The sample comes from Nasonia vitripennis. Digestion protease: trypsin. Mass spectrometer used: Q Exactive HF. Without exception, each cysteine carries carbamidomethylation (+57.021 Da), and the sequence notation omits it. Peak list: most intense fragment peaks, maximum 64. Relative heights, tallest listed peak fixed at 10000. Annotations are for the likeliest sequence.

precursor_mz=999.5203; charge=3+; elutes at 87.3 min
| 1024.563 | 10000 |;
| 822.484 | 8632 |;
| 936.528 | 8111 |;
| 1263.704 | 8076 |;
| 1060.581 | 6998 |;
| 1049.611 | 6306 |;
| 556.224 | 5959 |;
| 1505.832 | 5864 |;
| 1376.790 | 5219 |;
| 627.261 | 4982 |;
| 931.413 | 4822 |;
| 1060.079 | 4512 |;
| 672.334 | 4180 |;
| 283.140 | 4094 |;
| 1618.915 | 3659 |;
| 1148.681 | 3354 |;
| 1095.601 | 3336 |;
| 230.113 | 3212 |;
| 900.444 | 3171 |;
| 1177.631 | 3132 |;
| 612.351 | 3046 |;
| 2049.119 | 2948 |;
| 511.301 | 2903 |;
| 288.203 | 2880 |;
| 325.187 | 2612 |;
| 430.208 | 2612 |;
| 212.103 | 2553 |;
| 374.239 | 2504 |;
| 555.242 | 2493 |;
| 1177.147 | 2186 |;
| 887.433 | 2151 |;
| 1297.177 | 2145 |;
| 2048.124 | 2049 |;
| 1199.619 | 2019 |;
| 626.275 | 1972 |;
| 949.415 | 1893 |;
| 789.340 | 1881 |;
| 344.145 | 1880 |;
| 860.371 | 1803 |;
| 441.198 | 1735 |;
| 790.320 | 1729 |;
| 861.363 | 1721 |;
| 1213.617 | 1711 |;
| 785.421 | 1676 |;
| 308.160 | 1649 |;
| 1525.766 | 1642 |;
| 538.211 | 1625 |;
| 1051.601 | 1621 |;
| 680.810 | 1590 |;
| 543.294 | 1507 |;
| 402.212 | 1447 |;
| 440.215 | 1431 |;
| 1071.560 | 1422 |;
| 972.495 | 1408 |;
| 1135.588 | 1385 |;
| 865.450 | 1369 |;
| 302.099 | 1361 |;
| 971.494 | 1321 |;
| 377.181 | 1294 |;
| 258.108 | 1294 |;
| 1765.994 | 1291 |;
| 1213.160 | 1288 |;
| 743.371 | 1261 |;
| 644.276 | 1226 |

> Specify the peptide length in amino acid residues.
Residues: 28.

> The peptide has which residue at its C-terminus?
It is lysine (K).

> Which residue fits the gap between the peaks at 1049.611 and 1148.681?
The difference is 99.070, which corresponds to valine (V), residue mass 99.068.

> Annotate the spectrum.
212.103: b2-H2O
230.113: b2
283.140: int. PAN
302.099: int. DDA
325.187: b3-H2O
344.145: int. LDD
374.239: y4
377.181: int. AYAA
430.208: int. PANF
440.215: b4-H2O
441.198: b4-NH3
511.301: y5
543.294: int. PANFL
555.242: b5-H2O
556.224: b5-NH3
612.351: y6
626.275: b6-H2O
627.261: b6-NH3
672.334: int. PANFLE
789.340: b7-H2O
790.320: b7-NH3
822.484: y8
860.371: b8-H2O
861.363: b8-NH3
931.413: b9-H2O
936.528: y9
1024.563: y19(2+)
1049.611: y10
1060.079: y20(2+)
1060.581: y20(2+)+i
1095.601: y21(2+)
1148.681: y11
1263.704: y12
1376.790: y13
1505.832: y14
1618.915: y15
1765.994: y16
2048.124: y19
2049.119: y19+i

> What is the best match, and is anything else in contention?
QTLDDAYAAPANFLEIDVINPITHGLGK (0.99)

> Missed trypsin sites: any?
None were missed.

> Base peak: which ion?
m/z 1024.563 corresponds to y19(2+), i.e. the last 19 residues (PANFLEIDVINPITHGLGK), charge 2+.